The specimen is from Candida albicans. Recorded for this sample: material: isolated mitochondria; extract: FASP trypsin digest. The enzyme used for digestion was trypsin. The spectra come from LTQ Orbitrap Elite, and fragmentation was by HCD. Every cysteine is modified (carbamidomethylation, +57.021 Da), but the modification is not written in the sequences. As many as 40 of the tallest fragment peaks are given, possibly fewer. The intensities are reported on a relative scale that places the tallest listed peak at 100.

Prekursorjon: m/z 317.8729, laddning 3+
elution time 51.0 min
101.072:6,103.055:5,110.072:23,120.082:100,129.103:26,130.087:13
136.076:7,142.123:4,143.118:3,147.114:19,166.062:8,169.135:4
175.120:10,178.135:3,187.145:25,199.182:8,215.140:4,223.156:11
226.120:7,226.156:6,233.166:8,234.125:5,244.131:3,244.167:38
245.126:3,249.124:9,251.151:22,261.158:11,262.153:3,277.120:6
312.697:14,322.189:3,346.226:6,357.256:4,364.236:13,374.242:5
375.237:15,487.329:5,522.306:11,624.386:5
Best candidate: TIIHLINK
Match probability: 0.99
Modified residues: none | Elemental formula: C44H78N12O11 | Calculated mass: 950.5913 Da | Error: +5.8 ppm | Share of listed intensity explained: 43% | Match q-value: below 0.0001 | Protein: Alpha-1,4 glucan phosphorylase (GPH1, A0A1D8PQQ3) | Residues: 679-686 | Protein's organism: Candida albicans
Explained peaks: 244.167 y4++ | 129.103 y1-H2O | 187.145 a2 | 110.072 imm(H) | 147.114 y1 | 312.697 y5++ | 130.087 y1-NH3 | 364.236 IIH internal | 261.158 y2 | 487.329 y4 | 374.242 y3 | 624.386 y5 | 215.140 b2 | 244.131 y2-NH3